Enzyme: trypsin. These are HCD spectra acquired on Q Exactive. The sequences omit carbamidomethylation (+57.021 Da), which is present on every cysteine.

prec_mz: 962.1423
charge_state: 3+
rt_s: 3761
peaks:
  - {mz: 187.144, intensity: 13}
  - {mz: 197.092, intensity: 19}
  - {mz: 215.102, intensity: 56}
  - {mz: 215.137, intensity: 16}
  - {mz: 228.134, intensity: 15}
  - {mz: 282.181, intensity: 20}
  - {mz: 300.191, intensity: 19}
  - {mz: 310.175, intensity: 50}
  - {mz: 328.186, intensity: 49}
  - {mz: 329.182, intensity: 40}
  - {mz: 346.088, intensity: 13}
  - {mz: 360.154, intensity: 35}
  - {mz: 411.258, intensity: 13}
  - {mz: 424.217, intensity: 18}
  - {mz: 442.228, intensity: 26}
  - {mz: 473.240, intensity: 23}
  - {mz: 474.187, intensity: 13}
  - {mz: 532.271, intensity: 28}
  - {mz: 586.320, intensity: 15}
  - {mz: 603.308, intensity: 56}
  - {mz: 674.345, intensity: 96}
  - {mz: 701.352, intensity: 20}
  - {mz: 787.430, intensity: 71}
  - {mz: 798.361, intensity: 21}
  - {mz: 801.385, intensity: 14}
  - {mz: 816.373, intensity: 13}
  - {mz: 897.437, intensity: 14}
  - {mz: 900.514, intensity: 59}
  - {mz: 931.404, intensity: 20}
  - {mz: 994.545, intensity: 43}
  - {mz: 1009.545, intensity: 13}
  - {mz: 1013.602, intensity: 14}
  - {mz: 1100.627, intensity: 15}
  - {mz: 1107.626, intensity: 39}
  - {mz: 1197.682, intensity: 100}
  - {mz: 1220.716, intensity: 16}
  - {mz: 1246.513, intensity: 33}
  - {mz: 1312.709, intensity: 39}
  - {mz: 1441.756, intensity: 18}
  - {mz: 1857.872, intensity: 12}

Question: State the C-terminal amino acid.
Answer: Lysine, symbol K.

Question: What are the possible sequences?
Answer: (+42.01)-ATLNPFDLLDDDAEDPSLLIAAEQQK, probability 0.99

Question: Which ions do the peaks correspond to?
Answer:
m/z 187.144: int TL-CO
m/z 197.092: b2-H2O
m/z 215.102: b2
m/z 215.137: int TL
m/z 228.134: int LN
m/z 300.191: a3
m/z 310.175: b3-H2O
m/z 328.186: b3
m/z 329.182: int TLN
m/z 346.088: int DDD
m/z 360.154: int PFD
m/z 411.258: int PSLL
m/z 424.217: b4-H2O
m/z 442.228: b4
m/z 473.240: int PFDL
m/z 532.271: y4
m/z 586.320: int PFDLL
m/z 603.308: y5
m/z 674.345: y6
m/z 701.352: int PFDLLD
m/z 787.430: y7
m/z 897.437: b8-NH3
m/z 900.514: y8
m/z 1013.602: y9
m/z 1100.627: y10
m/z 1197.682: y11
m/z 1312.709: y12
m/z 1441.756: y13
m/z 1857.872: y17

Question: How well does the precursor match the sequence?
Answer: Taking 962.1415 as the calculated m/z, the error equals +0.9 ppm.

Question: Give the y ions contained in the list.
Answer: y4, y5, y6, y7, y8, y9, y10, y11, y12, y13 and y17.

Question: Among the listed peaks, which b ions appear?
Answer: b2, b3 and b4.